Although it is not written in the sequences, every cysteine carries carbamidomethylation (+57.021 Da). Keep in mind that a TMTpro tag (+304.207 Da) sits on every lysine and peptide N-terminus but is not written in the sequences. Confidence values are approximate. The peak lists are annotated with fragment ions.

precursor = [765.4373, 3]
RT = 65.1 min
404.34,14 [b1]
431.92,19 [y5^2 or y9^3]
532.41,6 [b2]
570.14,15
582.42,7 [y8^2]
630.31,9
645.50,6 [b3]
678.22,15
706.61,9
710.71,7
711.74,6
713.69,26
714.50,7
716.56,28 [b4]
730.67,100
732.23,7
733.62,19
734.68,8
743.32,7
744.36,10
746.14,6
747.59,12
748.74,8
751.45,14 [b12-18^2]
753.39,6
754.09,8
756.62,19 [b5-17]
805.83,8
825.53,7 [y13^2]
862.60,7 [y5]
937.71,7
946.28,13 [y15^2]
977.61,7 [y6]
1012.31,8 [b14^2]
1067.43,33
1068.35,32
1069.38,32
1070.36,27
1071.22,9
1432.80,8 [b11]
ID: VQLAGTQESVDSAKPR
Confidence: confident
Next best: n/a
Mods: only the fixed ones
Formula: C86[13C]14H170N24[15N]4O32
Theoretical neutral mass: 2293.2887 Da
Precursor mass error: +0.6 ppm
Matched intensity: 27%
Cleavages seen: 8 of 15
Protein: Vasopressin-neurophysin 2-copeptin (Avp, P01186)
Location: 151-166
Taxon: Rattus norvegicus
Observed mass: 2293.290 Da
Stretches of unproven order: G5-E8, S9-V10, S12-K14, P15-R16

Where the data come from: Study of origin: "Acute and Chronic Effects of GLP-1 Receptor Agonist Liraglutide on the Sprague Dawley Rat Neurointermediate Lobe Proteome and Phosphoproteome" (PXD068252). The sample derives from Rattus norvegicus. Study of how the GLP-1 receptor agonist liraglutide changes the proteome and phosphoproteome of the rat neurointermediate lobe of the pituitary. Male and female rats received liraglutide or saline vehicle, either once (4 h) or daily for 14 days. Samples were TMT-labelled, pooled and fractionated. Recorded for this sample: material: neurointermediate lobe of pituitary; strain: Sprague Dawley; fraction: 10. Enzymatic digestion was performed using trypsin. Mass spectrometer Orbitrap Fusion Lumos, fragmentation CID. Fragment masses are of low resolution, good to about 0.5 m/z.